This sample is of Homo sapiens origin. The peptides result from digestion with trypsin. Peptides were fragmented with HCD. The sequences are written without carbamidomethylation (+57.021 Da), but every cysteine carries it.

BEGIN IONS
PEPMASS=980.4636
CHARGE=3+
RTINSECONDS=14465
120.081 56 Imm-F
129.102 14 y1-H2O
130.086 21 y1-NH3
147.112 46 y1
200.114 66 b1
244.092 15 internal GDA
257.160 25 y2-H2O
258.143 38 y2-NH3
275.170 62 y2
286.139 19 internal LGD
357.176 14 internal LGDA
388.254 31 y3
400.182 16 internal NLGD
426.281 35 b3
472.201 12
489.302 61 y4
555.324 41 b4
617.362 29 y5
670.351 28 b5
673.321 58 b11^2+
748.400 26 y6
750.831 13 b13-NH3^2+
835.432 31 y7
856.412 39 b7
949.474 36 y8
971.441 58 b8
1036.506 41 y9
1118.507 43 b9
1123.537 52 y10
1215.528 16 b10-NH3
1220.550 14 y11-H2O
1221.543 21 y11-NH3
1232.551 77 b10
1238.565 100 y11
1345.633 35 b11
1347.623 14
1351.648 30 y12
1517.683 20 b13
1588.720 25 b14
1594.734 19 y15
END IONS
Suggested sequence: [+43.0058]-RLLEDGEDFNLGDALDSSNSMQTIQK
Estimated confidence: 99%
Modifications: carbamylation on the N-terminus | Molecular formula: C121H195N35O48S | Precursor mass error: +2.6 ppm | Explained intensity: 98% | Protein: Keratin, type I cytoskeletal 18 (KRT18, P05783) | Location: 382-407 | Taxon: Homo sapiens | Residues whose order the peaks leave open: G6-E7, G12-D13